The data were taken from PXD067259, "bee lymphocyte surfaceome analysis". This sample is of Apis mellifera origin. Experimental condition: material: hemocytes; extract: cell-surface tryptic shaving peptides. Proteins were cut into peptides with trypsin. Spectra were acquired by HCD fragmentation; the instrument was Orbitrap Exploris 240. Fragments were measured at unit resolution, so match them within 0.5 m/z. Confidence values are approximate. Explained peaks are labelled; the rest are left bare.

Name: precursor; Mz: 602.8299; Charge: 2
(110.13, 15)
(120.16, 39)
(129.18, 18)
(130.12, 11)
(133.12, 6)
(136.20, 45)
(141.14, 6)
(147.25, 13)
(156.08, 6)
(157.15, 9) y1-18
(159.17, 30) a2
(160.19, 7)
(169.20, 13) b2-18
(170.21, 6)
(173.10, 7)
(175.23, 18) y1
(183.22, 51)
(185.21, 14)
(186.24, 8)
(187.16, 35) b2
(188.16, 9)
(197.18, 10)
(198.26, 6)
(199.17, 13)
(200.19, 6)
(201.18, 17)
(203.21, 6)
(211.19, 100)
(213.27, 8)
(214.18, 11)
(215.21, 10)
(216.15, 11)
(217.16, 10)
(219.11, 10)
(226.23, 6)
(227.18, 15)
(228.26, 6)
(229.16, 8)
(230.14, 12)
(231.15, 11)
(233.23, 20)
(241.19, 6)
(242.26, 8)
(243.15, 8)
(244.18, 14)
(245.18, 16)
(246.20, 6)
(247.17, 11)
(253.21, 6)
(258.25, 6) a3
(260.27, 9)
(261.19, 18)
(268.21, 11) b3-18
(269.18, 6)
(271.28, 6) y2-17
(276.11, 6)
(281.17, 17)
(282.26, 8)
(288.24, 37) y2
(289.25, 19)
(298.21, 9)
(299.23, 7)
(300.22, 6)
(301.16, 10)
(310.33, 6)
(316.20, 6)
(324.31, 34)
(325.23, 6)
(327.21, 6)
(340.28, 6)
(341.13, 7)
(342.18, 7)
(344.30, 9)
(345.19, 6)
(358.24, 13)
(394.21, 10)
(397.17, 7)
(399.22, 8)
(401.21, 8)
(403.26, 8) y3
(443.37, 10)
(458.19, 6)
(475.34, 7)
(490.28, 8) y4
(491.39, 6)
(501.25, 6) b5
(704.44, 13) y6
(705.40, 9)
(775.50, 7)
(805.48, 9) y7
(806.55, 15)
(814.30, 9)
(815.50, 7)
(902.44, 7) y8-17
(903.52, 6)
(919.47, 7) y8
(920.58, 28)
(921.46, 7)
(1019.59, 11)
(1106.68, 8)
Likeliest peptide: VSVNTTLSDLR [90%]
PTMs: none
Monoisotopic mass: 1203.6459 Da
Error: -0.6 ppm
Share of listed intensity explained: 18%
Source protein: Coatomer subunit beta (LOC725057, A0A7M7MM85)
Precursor neutral mass: 1203.645 Da